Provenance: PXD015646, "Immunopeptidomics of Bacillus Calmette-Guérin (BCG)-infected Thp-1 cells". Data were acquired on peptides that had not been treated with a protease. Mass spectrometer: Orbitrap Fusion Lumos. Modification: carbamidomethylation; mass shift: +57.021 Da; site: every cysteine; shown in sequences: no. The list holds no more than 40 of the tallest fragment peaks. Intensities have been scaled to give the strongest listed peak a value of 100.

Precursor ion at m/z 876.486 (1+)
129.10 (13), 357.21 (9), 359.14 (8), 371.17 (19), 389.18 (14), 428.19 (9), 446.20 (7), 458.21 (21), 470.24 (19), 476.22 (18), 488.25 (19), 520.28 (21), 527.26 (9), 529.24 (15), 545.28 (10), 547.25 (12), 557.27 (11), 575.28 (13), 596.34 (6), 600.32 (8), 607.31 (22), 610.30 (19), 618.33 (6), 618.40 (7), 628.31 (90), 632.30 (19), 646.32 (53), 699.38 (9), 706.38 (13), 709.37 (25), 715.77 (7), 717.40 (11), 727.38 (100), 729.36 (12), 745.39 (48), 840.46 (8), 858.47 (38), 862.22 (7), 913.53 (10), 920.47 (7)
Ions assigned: [(520.28, "y5"), (607.31, "y6"), (706.38, "y7"), (357.21, "b4"), (488.25, "b5"), (545.28, "b6"), (646.32, "b7"), (745.39, "b8"), (470.24, "b5-18"), (527.26, "b6-18"), (628.31, "b7-18"), (727.38, "b8-18"), (618.33, "a7"), (717.40, "a8"), (858.47, "precursor-18"), (389.18, "internal AVSM")]
Peptide: VAVSMGTVL, 99%
Modified residues: none
Molecular formula: C38H69N9O12S
Matched intensity: 62%
Bond coverage: 7 of 8
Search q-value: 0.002
Protein: Protein mono-ADP-ribosyltransferase PARP14 (PARP14, Q460N5)
Measured neutral mass: 875.479 Da